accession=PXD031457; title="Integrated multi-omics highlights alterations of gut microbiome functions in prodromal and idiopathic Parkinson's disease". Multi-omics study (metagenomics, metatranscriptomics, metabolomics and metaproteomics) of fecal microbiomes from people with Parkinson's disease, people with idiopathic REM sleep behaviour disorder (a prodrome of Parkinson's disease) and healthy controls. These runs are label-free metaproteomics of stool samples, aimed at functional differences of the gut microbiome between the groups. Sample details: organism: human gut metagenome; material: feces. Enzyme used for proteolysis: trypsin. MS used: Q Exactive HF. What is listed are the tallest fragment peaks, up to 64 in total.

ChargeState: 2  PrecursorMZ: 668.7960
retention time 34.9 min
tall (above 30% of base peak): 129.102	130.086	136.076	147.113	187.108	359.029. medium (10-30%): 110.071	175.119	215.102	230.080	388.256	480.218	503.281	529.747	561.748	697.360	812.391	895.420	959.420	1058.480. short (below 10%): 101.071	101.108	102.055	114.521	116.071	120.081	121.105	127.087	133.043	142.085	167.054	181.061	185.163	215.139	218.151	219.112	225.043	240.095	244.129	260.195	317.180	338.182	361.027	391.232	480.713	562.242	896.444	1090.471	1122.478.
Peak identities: imm. K (101.108) | imm. H (110.071) | y1-H2O (129.102) | y1-NH3 (130.086) | imm. Y (136.076) | y1 (147.113) | a2 (187.108) | b2 (215.102) | y2 (260.195) | y4 (388.256) | y9^2 (480.218) | y5 (503.281) | y10-CH4SO^2 (529.747) | y10^2 (561.748) | y7 (697.360) | y8 (812.391) | y9-CH4SO (895.420) | y9 (959.420) | y10 (1122.478)
Peptide: DVYM[Oxidation]N[Deamidated]GHDAGLK (99%)
Calculated mass: 1335.5765 Da | Error: +0.7 ppm | Share of listed intensity explained: 70% | Bonds covered: 8 of 11 | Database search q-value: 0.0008 | Residues whose order the peaks leave open: D1-V2, G6-H7, A9-G10